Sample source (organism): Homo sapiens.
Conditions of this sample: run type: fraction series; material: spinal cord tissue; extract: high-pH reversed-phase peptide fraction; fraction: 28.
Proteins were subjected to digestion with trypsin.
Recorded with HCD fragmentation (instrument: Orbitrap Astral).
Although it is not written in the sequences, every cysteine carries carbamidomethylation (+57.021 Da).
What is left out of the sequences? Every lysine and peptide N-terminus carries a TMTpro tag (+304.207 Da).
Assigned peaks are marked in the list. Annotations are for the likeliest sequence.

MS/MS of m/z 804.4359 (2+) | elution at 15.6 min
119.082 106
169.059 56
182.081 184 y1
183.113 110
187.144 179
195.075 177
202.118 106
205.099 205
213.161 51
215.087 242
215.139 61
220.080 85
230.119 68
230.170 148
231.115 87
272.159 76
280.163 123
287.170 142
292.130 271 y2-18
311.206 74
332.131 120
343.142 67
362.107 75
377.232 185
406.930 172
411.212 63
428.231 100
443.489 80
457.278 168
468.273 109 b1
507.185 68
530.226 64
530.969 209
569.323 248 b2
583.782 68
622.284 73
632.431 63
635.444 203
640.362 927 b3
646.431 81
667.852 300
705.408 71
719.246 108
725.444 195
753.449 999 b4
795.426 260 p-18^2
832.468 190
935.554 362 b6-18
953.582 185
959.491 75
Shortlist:
  YTALVTLMTQY (confident)
Modifications: only the fixed ones | Molecular formula: C68[13C]7H119N13[15N]2O21S | Calculated monoisotopic mass: 1606.8601 Da | Error: -1.8 ppm | Organism: Homo sapiens | Observed mass: 1606.857 Da | Residues whose order the peaks leave open: V5-Q10